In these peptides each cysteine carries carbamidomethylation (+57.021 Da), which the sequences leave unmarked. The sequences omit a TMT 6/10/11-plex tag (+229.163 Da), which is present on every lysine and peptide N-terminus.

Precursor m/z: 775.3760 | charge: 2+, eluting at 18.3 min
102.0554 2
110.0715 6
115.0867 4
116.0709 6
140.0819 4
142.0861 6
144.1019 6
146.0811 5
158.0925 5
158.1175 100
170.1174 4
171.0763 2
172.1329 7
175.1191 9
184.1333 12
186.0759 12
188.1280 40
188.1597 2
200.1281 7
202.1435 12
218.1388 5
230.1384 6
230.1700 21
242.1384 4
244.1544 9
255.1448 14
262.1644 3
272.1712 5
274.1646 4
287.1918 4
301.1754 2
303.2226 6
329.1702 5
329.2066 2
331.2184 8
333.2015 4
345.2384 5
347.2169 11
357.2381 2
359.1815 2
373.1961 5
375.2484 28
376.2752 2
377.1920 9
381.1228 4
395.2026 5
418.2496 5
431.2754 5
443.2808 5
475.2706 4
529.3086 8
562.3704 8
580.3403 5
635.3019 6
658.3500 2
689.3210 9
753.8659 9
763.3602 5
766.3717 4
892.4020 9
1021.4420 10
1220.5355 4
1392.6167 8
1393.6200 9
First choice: TSGCQEEVGTPR (99%)
Mods: only the fixed ones
Elemental formula: C59[13C]4H105N18[15N]O24S
Theoretical neutral mass: 1548.7405 Da
Mass error: -2.0 ppm
Bond coverage: 9 of 11
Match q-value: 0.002
Source protein: DENN domain-containing protein 4B (Dennd4b, Q3U1Y4)
Position in protein: 1041-1052
Neutral mass: 1548.737 Da
Order not fixed by the main ion series: V8-T10
Identified fragments:
  175.1191 y1
  272.1712 y2
  529.3086 y5
  658.3500 y6
  331.2184 b1
  418.2496 b2
  475.2706 b3
  635.3019 b4
  763.3602 b5
  892.4020 b6
  1021.4420 b7
  158.0925 y1-NH3
  255.1448 y2-NH3
  303.2226 a1
  766.3717 precursor-H2O^2
  102.0554 imm. E
  230.1700 intact tag

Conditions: Origin (species): Mus musculus. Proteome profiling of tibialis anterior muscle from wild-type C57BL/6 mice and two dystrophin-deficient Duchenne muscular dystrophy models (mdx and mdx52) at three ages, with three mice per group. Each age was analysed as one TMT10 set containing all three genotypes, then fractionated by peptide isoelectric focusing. The sample: strain: C57BL/6 background; material: tibialis anterior muscle; health: mixed: healthy and Duchenne muscular dystrophy models; multiplexed genotypes: wild type, mdx, mdx52 (3 mice each); fraction: IEF fraction 50. Protein cleavage by trypsin. Note that the data were acquired on Q Exactive with HCD fragmentation.